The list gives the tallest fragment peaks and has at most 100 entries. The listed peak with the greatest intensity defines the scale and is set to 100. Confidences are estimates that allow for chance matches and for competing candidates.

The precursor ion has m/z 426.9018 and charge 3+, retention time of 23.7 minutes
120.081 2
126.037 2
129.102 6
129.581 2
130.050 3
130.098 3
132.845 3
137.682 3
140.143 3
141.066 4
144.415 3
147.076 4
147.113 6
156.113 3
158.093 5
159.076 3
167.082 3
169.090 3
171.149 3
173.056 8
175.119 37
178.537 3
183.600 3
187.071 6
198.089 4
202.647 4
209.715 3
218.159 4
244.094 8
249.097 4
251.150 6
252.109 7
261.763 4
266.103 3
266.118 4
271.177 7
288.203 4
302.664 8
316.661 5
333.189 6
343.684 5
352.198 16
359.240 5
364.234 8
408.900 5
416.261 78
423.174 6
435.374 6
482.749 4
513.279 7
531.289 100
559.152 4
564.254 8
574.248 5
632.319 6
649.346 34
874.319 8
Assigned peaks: y1 at 175.119; y2 at 288.203; y3 at 359.240; y4 at 416.261; y5 at 531.289; b3 at 364.234; b6 at 649.346; y1-NH3 at 158.093; y2-NH3 at 271.177; y5-H2O at 513.279; b6-NH3 at 632.319; b6-NH3++ at 316.661; internal DG at 173.056; internal DGA at 244.094; internal IH at 251.150; internal HN at 252.109; internal HNNG at 423.174
Sequence: LIHNNGVDGALR
How sure: almost certain
Formula: C54H91N19O17; Mass error: -0.4 ppm; Explained intensity: 65%; Bonds covered: 7 of 11; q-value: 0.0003; From protein: CARDB domain-containing protein (THSYN_09635, A0A2K8UGR2); Protein positions: 785-796; Neutral mass: 1277.684 Da

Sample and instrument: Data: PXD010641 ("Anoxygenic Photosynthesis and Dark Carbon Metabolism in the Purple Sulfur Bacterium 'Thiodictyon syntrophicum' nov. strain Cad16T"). Biological source: Candidatus Thiodictyon syntrophicum str. Cad16. Conditions of this sample: strain: Cad16T; genome: GCA_002813775.1; material: cells from in situ dialysis bag culture; medium: autotrophic Pfennig's medium II; setting: Lake Cadagno chemocline, in situ. Protein digestion was performed with trypsin. For these measurements the instrument was Q Exactive and fragmentation was done by HCD.